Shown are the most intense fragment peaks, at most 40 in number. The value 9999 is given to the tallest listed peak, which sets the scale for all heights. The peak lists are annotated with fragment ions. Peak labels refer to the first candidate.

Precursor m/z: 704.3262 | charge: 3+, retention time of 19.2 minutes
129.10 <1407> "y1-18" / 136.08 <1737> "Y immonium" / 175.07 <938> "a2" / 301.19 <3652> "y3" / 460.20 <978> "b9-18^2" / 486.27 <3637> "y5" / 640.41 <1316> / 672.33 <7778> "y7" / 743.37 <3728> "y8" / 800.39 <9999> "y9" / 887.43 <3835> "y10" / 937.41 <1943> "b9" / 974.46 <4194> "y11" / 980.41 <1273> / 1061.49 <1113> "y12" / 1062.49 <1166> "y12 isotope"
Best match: DSYKNQGSGLSSSGAGEGQGPK (fairly high)
Elemental formula: C85H135N27O36 | Theoretical neutral mass: 2109.9563 Da | Precursor error: +0.2 ppm | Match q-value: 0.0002 | Protein: Bifunctional glutamate/proline--tRNA ligase (EPRS1, A0A8P0SFT2) | Order taken from the database: D1-G9, G16-E17, G18-Q19, G20-K22

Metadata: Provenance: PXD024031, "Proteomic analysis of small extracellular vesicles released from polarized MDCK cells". Species: Canis lupus familiaris. Sample details: strain: MDCK; material: small extracellular vesicles (100,000 g pellet) from conditioned medium; medium: culture medium without fetal bovine serum. Enzyme: trypsin. Note that the instrument was Q Exactive.